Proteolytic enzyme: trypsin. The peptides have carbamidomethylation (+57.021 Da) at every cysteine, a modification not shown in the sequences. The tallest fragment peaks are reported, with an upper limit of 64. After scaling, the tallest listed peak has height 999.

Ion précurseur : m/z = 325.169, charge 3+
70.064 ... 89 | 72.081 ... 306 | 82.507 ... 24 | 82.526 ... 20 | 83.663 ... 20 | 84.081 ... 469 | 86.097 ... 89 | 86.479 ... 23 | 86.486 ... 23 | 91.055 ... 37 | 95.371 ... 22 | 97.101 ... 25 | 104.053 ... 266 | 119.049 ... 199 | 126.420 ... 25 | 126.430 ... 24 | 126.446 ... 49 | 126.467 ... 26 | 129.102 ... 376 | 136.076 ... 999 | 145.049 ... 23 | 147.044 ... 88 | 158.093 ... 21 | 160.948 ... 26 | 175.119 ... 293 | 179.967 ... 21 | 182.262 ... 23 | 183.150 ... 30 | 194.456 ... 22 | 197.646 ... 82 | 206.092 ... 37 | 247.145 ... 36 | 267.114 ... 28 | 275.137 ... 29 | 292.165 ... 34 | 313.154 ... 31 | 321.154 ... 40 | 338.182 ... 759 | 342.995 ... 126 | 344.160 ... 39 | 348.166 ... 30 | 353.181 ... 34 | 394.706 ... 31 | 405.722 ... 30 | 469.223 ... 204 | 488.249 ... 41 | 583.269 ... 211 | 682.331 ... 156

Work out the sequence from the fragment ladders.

Precursor record: m/z 325.169 | charge 3+ | neutral mass 972.485 Da.

y series, reading in from the C-terminus, initial value water plus a proton (19.018):
y1 175.119: +156.101 = R
y2 338.182: +163.063 = Y
y3 469.223: +131.041 = M
y4 583.269: +114.046 = N
y5 682.331: +99.062 = V
Last y ion to whole peptide (MH+): 291.16 = perhaps K + Y (order unknown)

Putting the steps together: (291.16 Da)VNMYR. This is not a full sequence.

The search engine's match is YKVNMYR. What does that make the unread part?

291.16 Da is YK, whose residues add up to 291.158.
Calculated mass 972.485 Da; observed 972.485 Da.

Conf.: 99%
Peak assignments: 136.076 (immonium Y); 338.182 (y2); 84.081 (immonium K-NH3); 72.081 (immonium V); 175.119 (y1); 104.053 (immonium M); 583.269 (y4); 469.223 (y3); 682.331 (y5); 488.249 (b4-NH3); 321.154 (y2-NH3); 292.165 (b2); 405.722 (y6 2+); 275.137 (b2-NH3); 158.093 (y1-NH3)